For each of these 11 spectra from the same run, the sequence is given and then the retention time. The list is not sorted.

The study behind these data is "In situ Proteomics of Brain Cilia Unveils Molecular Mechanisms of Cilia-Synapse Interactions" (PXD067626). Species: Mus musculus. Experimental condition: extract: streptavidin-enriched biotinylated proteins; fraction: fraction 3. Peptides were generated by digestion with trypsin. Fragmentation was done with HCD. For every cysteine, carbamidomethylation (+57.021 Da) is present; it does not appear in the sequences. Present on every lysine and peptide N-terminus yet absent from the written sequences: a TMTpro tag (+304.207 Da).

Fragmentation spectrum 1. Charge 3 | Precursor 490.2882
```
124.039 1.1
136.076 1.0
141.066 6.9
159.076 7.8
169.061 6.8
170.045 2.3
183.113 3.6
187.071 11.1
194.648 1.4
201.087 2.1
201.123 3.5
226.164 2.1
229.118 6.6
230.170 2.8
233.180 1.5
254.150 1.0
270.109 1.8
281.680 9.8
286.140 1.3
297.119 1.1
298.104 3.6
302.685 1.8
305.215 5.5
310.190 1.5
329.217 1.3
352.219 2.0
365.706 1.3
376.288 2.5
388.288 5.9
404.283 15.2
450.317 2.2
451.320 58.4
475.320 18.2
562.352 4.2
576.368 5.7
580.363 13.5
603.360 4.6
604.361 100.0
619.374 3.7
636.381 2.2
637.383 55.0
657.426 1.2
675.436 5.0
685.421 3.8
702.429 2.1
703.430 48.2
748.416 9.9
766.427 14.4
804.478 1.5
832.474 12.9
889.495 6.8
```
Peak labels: y1 451.32, y1++ 226.16, y2 580.36, y3 637.38, y4 766.43, b1 404.28, b2 475.32, b3 604.36, b4 703.43, b5 832.47, b6 889.50, y2-H2O 562.35, y2-H2O++ 281.68, y3-H2O 619.37, y3-H2O++ 310.19, y4-H2O 748.42, b4-H2O 685.42, a1 376.29, a3 576.37, a4 675.44, a5 804.48, internal EG-CO 159.08, internal EG-H2O 169.06, internal EG 187.07, internal AE 201.09, internal EV-CO 201.12, internal EV 229.12, internal VEG 286.14, whole tag 305.22
Putative IDs:
1) VAEVEGEK, 99%
Eluted at 35.4 min

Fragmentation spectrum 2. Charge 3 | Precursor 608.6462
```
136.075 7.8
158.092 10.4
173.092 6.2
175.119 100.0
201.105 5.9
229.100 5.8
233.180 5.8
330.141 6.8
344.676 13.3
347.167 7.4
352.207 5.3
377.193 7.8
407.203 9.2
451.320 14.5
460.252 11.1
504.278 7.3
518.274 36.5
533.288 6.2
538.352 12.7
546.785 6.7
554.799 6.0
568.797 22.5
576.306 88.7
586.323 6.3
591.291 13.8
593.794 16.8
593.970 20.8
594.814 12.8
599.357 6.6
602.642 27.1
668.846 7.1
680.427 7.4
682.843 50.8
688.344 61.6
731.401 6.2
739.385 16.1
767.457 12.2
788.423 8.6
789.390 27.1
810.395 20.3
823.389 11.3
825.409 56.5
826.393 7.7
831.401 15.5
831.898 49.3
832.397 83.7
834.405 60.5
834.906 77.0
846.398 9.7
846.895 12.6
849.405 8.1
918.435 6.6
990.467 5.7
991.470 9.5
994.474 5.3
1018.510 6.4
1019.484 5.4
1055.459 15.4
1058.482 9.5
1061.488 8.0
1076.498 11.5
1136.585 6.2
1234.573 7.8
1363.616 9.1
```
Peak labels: y1 175.12, y3 347.17, y4 460.25, y5 591.29, y6 688.34, y6++ 344.68, y7 789.39, y8 918.44, y9 1019.48, y10 1076.50, y12 1234.57, y13 1363.62, b7++ 518.27, b8 1136.59, b8++ 568.80, b10++ 682.84, b11++ 739.39, b13++ 825.41, y1-NH3 158.09, y3-NH3 330.14, b4-NH3 731.40, b5-NH3 788.42, b7-NH3 1018.51, p-H2O+++ 602.64, internal PM-CO 201.11, internal PM 229.10
Putative IDs:
1) REGTGTETPMIGDR, 99%
Eluted at 23.9 min

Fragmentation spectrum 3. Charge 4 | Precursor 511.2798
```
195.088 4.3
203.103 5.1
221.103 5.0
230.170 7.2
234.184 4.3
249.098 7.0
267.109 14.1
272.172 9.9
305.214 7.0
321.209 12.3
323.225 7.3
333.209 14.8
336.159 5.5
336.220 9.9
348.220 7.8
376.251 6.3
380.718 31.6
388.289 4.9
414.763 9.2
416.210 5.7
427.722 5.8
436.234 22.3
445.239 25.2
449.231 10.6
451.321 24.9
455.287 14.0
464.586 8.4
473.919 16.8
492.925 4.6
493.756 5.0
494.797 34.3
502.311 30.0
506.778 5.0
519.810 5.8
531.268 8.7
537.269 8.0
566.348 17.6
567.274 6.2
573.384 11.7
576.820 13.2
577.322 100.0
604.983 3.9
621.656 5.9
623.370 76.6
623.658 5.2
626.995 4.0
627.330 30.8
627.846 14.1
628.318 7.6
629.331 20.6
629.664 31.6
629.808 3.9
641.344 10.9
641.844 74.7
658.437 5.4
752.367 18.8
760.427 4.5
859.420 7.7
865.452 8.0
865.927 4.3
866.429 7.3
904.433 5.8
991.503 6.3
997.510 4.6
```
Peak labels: y1 451.32, y2 566.35, y3 623.37, y4 760.43, y4++ 380.72, y5++ 445.24, y7++ 567.27, b3++ 455.29, b4++ 519.81, b5++ 577.32, b6++ 641.84, b7+++ 473.92, b8+++ 492.93, b9+++ 531.27, y5-H2O++ 436.23, p-H2O++++ 506.78, internal HG 195.09, internal EH-H2O 249.10, internal EH 267.11, whole tag 305.21
Putative IDs:
1) KGDEDEHGDK, 99%
Eluted at 17.8 min

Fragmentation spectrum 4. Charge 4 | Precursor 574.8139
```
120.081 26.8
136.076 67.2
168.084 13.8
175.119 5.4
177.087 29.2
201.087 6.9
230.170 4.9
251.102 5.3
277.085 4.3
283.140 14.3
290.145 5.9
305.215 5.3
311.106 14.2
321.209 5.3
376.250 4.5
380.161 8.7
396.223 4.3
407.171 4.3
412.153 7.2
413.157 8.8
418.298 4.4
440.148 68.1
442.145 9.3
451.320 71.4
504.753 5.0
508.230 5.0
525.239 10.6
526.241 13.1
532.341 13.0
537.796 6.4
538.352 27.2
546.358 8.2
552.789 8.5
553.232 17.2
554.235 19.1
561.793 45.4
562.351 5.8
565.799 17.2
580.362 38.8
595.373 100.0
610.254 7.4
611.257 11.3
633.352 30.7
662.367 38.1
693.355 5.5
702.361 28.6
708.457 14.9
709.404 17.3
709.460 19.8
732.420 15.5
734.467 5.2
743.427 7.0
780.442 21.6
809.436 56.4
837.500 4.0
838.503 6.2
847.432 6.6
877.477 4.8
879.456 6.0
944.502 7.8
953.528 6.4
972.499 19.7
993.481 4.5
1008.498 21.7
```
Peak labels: y1 451.32, y2 580.36, y3 709.40, y4 780.44, b1 376.25, b4 633.35, b5 732.42, b6 879.46, b7 1008.50, y2-H2O 562.35, b7-CH4SO 944.50, internal PAN 283.14, internal PANL 396.22, whole tag 305.22
Putative IDs:
1) AAGEVM[Oxidation]EPANLLAEEK, 99%
Eluted at 67.5 min

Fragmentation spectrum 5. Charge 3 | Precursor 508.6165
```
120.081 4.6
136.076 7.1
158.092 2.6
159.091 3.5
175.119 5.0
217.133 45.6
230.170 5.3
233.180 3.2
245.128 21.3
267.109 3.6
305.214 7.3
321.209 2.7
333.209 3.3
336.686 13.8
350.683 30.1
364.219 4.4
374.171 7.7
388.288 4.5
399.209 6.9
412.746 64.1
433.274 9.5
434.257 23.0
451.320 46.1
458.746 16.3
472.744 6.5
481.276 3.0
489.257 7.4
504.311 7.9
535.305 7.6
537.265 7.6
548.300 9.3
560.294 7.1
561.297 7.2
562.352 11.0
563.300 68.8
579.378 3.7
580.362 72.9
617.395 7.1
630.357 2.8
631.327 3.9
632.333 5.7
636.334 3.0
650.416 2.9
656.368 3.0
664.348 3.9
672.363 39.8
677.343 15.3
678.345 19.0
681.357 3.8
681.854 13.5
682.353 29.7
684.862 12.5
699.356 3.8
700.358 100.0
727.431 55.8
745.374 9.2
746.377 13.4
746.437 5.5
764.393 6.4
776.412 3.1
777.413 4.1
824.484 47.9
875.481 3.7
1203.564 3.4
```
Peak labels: y1 451.32, y2 580.36, y3 727.43, y3++ 364.22, y4 824.48, y4++ 412.75, y5++ 481.28, b1 434.26, b2 563.30, b3 700.36, b3++ 350.68, b4++ 399.21, b5++ 472.74, b6++ 537.27, y2-H2O 562.35, b3-H2O 682.35, a2 535.31, a3 672.36, internal PF-CO 217.13, internal PF 245.13, internal EH 267.11, internal PFE 374.17, immonium F 120.08, whole tag 305.21
Putative IDs:
1) EEHPFEK, 99%
Eluted at 31.4 min

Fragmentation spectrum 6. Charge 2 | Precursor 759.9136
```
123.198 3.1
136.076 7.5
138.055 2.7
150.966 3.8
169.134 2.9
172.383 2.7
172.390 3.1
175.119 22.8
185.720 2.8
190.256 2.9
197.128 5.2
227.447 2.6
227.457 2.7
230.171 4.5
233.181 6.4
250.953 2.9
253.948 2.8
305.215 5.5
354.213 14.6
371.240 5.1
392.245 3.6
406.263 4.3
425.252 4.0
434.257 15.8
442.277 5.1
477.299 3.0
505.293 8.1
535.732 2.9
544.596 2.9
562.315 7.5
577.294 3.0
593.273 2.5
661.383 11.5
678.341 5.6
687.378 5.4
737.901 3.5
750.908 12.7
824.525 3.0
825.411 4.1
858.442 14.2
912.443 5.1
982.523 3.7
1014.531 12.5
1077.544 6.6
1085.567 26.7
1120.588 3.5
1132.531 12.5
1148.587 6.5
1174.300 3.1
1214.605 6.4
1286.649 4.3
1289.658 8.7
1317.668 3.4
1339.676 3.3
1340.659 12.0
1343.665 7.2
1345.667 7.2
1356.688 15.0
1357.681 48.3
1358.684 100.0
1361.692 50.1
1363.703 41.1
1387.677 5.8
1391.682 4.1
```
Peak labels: y1 175.12, y3 371.24, y4 442.28, y7 687.38, y9 858.44, y11 1014.53, y12 1085.57, b1 434.26, b2 505.29, b3 562.32, b4 661.38, b9 1077.54, b10 1148.59, y3-NH3 354.21, y4-NH3 425.25, a1 406.26, a2 477.30, a10 1120.59, p-H2O++ 750.91, whole tag 305.22
Putative IDs:
1) EAGVGNGTSAPVR, 99%
Eluted at 18.3 min

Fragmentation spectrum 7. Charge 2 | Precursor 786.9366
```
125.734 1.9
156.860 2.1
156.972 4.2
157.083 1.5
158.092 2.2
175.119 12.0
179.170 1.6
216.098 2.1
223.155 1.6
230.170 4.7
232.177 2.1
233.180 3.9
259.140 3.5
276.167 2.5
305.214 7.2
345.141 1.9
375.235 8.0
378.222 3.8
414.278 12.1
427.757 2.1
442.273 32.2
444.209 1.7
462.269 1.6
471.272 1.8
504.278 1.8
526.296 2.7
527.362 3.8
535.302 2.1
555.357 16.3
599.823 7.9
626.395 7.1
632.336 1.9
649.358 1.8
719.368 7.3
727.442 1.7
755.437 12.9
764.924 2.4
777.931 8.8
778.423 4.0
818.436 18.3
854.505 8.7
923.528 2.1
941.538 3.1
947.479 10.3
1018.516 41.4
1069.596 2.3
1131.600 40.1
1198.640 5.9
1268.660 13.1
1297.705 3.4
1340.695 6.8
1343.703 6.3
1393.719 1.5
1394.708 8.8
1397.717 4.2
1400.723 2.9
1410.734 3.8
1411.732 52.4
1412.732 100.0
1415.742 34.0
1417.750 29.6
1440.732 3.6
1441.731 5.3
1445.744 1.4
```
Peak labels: y1 175.12, y2 276.17, y3 375.24, y4 504.28, y5 632.34, y6 719.37, y7 818.44, y8 947.48, y9 1018.52, y10 1131.60, b1 442.27, b2 555.36, b3 626.40, b4 755.44, b5 854.51, b5++ 427.76, b6 941.54, b6++ 471.27, b7 1069.60, b7++ 535.30, b8 1198.64, b8++ 599.82, b9 1297.71, b9++ 649.36, y1-NH3 158.09, y2-NH3 259.14, b6-H2O 923.53, b6-H2O++ 462.27, b7-H2O++ 526.30, a1 414.28, a2 527.36, a4 727.44, p-H2O++ 777.93, p-NH3++ 778.42, internal SQ 216.10, internal SQE 345.14, internal EVSQ 444.21, whole tag 305.21
Putative IDs:
1) HIAEVSQEVTR, 99%
Eluted at 33.0 min

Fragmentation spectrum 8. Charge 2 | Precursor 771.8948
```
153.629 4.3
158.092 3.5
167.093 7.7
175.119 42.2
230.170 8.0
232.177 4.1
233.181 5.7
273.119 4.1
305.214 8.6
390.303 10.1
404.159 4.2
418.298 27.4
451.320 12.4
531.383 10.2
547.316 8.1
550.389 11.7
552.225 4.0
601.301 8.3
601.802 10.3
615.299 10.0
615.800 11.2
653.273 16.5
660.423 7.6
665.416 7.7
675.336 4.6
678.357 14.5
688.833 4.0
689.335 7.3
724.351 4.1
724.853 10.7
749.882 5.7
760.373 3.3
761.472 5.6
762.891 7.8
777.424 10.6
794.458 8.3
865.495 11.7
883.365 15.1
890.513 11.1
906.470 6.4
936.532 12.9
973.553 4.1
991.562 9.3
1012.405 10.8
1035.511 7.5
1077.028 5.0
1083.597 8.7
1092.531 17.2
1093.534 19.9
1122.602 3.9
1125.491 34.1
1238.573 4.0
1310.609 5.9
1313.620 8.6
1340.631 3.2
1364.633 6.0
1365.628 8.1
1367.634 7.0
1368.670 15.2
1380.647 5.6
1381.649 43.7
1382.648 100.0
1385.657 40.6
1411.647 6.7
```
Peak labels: y1 175.12, y4 552.23, y5 653.27, y7 883.37, y8 1012.41, y9 1125.49, b1 418.30, b2 531.38, b3 660.42, b4 761.47, b5 890.51, b6 991.56, b7 1122.60, b9 1368.67, y1-NH3 158.09, y2-NH3 273.12, y3-NH3 404.16, b6-H2O 973.55, a1 390.30, p-H2O++ 762.89, whole tag 305.21
Putative IDs:
1) IIETETMMDR, 99%
Further peaks fit a co-eluting peptide: GNAMVEEGHFAAEDVK, 3+, precursor 771.40. Ions: y1 451.32, b3 547.32, y2 550.39, y3 665.42, b4 678.36, b5 777.42, y4 794.46, y5 865.50, b6 906.47, y6 936.53, b7 1035.51, y7 1083.60, b8 1092.53
Eluted at 55.3 min

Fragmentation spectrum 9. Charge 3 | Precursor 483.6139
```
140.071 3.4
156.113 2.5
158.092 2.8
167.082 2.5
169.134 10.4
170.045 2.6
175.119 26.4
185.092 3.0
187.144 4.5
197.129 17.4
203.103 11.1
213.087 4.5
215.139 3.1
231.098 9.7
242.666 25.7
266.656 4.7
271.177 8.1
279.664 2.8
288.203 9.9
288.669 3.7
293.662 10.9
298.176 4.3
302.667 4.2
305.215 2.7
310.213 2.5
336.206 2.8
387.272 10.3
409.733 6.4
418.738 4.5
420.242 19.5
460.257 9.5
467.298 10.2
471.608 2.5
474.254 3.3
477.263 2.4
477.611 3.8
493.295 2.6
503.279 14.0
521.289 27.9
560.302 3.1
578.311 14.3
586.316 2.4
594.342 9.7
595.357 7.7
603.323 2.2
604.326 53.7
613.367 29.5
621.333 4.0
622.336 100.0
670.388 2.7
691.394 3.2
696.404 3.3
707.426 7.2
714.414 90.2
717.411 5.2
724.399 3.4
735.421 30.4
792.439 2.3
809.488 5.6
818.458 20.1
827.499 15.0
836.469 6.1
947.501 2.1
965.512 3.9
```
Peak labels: y1 175.12, y2 288.20, y3 387.27, y4++ 242.67, y5 613.37, y6 714.41, y7 827.50, b1 420.24, b2 521.29, b3 622.34, b4 735.42, b5 836.47, b6 965.51, y1-NH3 158.09, y2-NH3 271.18, y4-NH3 467.30, y5-H2O 595.36, y6-H2O 696.40, y7-H2O 809.49, b2-H2O 503.28, b3-H2O 604.33, b4-H2O 717.41, b5-H2O 818.46, b6-H2O 947.50, a2 493.30, a3 594.34, a4 707.43, p-H2O+++ 477.61, internal PV-CO 169.13, internal TT-H2O 185.09, internal TL-CO 187.14, internal PV 197.13, internal TT 203.10, internal TE-H2O 213.09, internal TL 215.14, internal TE 231.10, internal PVI 310.21, whole tag 305.22
Putative IDs:
1) DTTLTEPVIR, 99%
Eluted at 46.7 min

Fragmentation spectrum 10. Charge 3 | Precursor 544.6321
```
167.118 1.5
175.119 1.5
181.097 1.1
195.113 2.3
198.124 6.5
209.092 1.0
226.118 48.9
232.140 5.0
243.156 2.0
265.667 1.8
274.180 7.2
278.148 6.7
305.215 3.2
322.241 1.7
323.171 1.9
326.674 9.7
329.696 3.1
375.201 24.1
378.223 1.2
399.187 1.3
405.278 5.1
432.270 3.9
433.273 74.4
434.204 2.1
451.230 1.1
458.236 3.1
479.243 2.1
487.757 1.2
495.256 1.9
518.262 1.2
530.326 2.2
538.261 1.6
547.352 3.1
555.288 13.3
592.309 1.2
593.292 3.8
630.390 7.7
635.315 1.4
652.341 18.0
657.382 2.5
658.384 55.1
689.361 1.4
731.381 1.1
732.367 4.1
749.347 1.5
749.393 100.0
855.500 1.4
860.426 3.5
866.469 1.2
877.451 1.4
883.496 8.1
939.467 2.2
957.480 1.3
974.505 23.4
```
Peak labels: y1 175.12, y2 232.14, y3++ 181.10, y4 458.24, y5 555.29, y5++ 278.15, y6 652.34, y6++ 326.67, y7 749.39, y7++ 375.20, y8 877.45, y9 974.51, y9++ 487.76, b1 433.27, b2 530.33, b3 658.38, b5 883.50, y5-NH3 538.26, y6-NH3 635.32, y7-H2O 731.38, y7-NH3 732.37, y8-NH3 860.43, y9-NH3 957.48, y9-NH3++ 479.24, b5-NH3 866.47, a1 405.28, a3 630.39, a5 855.50, internal PP-CO 167.12, internal PP 195.11, internal PQ-CO 198.12, internal PQ 226.12, internal PQP 323.17, internal PQPQ 451.23, internal PPPPE 518.26, whole tag 305.22
Putative IDs:
1) QPQPQPPPPEGR, 99%
Eluted at 16.4 min

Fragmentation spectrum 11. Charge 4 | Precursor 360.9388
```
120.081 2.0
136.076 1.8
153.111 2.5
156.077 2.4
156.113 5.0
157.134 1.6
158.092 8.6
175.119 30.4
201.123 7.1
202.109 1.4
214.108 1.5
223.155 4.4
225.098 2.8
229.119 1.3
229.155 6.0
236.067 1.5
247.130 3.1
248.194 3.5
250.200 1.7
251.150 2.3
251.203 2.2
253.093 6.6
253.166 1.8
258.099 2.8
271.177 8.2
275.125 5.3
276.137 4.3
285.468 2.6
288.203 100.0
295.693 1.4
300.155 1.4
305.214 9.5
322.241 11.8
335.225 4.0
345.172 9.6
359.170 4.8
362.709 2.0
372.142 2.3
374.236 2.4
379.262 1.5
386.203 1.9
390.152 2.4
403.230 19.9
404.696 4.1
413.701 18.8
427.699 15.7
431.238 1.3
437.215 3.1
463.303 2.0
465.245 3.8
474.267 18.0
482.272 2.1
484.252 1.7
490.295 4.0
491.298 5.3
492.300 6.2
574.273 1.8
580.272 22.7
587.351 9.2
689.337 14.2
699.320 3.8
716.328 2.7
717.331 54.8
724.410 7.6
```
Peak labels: y1 175.12, y2 288.20, y3 403.23, y4 474.27, y5 587.35, y6 724.41, y6++ 362.71, y7++ 431.24, b1 465.25, b2 580.27, b3 717.33, b3++ 359.17, b4++ 427.70, b4+++ 285.47, y1-NH3 158.09, y2-NH3 271.18, y3-NH3 386.20, b3-H2O 699.32, a3 689.34, internal DL-CO 201.12, internal HI-CO 223.16, internal DH-CO 225.10, internal DL 229.12, internal HH-CO 247.13, internal HI 251.15, internal DH 253.09, internal HH 275.13, internal IAD 300.16, internal DHH 390.15, internal HIAD 437.22, whole tag 305.21
Putative IDs:
1) CDHHIADLR, 99%
Eluted at 20.9 min